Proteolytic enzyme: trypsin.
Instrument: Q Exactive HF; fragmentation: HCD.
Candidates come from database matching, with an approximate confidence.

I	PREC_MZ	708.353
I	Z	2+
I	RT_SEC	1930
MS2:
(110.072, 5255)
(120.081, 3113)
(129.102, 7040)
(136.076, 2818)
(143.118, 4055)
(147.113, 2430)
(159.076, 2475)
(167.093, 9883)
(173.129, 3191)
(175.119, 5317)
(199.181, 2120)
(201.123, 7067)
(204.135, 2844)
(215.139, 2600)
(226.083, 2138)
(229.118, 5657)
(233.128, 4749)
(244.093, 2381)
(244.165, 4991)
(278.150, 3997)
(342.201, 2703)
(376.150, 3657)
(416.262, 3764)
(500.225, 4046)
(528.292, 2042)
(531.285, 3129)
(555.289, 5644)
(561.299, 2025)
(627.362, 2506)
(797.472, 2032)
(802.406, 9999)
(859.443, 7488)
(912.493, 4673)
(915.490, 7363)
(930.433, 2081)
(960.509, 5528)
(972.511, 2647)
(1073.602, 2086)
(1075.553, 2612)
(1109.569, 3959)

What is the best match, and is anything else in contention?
{"ENPYDAVVFHPK": "firm, 99%"}

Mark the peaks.
y1 147.11
y2 244.17
y4 528.29
y5 627.36
y7 797.47
y8 912.49
y9 1075.55
b2 244.09
y1-H2O 129.10
b2-H2O 226.08
internal PYD 376.15
immonium H 110.07
immonium F 120.08
immonium Y 136.08

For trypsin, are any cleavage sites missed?
No missed cleavages.

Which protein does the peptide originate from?
hydroxymethylbilane synthase (HMBS, A0A3Q2H2I1), residues 117 to 128.

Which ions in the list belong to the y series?
y1, y2, y4, y5, y7, y8 and y9.

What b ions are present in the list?
b2.